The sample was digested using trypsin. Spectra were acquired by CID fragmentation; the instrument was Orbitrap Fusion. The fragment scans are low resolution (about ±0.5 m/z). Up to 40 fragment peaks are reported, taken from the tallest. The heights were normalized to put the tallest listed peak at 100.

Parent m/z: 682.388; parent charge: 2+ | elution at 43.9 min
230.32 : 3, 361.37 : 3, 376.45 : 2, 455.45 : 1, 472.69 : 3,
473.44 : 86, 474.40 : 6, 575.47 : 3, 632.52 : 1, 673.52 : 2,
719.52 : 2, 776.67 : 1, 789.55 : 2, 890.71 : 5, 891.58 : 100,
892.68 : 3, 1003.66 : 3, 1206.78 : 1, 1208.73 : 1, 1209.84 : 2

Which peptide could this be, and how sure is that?
[+229.1629]-MLTGSGDPK[+229.1629] - confident

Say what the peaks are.
b1 at 361.37; y1 at 376.45; y2-H2O at 455.45; y2 at 473.44; b2 at 474.40; b3 at 575.47; b4 at 632.52; precursor-H2O++ at 673.52; b5 at 719.52; y6 at 789.55; y7 at 890.71; b7 at 891.58; b7 iso1 at 892.68; y8 at 1003.66

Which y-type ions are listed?
y1, y2, y6, y7 and y8.

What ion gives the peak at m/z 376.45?
The peak at m/z 376.45 is assigned to y1, which represents the last residue (K), charge 1+.

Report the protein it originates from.
Cytochrome b-c1 complex subunit 6, mitochondrial (Uqcrh, P99028), residues 9 to 17.